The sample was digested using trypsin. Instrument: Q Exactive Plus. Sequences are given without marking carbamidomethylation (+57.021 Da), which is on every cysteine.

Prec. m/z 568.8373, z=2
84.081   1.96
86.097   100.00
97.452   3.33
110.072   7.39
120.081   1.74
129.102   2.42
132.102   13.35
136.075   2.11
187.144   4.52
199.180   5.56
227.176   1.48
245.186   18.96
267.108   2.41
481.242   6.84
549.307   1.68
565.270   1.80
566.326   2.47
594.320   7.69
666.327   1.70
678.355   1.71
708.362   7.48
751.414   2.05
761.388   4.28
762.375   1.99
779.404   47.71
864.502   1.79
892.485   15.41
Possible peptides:
1) TLEHINAILL, probability 99%
Mods: none | Chemical formula: C52H89N13O15 | Intensity explained: 90% | Cleavages seen: 6 of 9 | Residues the ladder does not order: T1-H4
Assigned peaks: 132.102 y_1, 245.186 y_2, 481.242 b_4, 594.320 b_5, 708.362 b_6, 779.404 b_7, 892.485 b_8, 227.176 y_2-H2O, 761.388 b_7-H2O, 762.375 b_7-NH3, 187.144 a_2, 566.326 a_5, 267.108 internal EH, 86.097 imm(L/I), 110.072 imm(H)